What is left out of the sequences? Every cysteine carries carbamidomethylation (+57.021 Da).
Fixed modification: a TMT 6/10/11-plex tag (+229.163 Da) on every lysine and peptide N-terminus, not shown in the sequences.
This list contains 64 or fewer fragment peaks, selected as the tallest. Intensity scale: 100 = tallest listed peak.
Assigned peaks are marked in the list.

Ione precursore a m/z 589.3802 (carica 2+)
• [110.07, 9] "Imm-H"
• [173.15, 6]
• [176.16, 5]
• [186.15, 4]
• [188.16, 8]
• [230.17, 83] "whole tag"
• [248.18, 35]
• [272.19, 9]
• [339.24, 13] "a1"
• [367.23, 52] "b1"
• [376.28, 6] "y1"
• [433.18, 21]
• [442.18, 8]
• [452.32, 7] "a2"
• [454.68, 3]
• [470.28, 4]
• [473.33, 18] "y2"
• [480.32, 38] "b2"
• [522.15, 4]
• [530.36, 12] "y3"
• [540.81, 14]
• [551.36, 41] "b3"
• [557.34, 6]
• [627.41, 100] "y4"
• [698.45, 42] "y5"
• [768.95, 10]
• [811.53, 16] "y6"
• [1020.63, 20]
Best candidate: HIAPGPK - 0.99
Formula: C49[13C]8H94N12[15N]2O12 | Calculated monoisotopic mass: 1176.7385 Da | Precursor mass error: +6.3 ppm | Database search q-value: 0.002 | Source protein: Synemin (SYNM, O15061) | Protein's organism: Homo sapiens | Stretches of unproven order: none

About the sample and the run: The sample was prepared from Homo sapiens. The sample: strain: NCI-H1155; material: cells; health: lung cancer cell line; dose: 1 µM; time: 3 h; extract: IMAC phosphopeptide enrichment; tmt channels: DMSO vehicle, foretinib, cabozantinib (duplicates each). Digest: trypsin. The data come from Q Exactive.